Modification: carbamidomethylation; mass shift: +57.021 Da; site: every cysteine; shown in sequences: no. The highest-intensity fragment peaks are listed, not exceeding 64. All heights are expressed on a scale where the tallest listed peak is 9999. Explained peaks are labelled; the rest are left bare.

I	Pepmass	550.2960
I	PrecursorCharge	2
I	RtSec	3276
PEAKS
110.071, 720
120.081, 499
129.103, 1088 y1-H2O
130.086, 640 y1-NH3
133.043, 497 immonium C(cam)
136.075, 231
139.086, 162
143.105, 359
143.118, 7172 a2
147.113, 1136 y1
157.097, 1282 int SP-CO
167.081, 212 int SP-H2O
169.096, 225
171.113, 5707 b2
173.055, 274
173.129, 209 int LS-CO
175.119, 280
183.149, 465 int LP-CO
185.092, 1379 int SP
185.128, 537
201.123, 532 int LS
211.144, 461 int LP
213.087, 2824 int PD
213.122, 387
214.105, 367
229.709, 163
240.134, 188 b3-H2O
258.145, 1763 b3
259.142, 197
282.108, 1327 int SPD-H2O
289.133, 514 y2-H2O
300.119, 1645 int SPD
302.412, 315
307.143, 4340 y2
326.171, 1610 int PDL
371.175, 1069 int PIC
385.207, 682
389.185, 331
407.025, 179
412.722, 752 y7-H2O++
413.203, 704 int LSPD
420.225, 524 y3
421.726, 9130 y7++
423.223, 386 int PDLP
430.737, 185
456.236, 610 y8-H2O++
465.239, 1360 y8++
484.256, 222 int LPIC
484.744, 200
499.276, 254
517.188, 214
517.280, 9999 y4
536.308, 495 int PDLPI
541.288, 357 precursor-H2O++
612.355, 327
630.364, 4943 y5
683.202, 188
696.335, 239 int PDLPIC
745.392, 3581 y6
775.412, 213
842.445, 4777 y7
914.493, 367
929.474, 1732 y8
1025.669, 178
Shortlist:
1. GLSPDLPICK (prob. 0.99)
Mods: only the fixed ones
Molecular formula: C48H82N12O15S
Error: +2.8 ppm
Explained intensity: 90%
From protein: Complement factor H (CFH, P08603)
Location: 615-624
Protein's organism: Homo sapiens
Precursor neutral mass: 1098.577 Da
Peptide ends: one end was not made by the enzyme
Residues whose order the peaks leave open: G1-L2

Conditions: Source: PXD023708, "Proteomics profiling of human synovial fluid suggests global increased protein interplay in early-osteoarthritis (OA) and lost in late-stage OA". The sample comes from Homo sapiens. Sample conditions: material: synovial fluid; clinical group: knee osteoarthritis. Proteins were cut into peptides with trypsin. These are HCD spectra acquired on Q Exactive HF-X.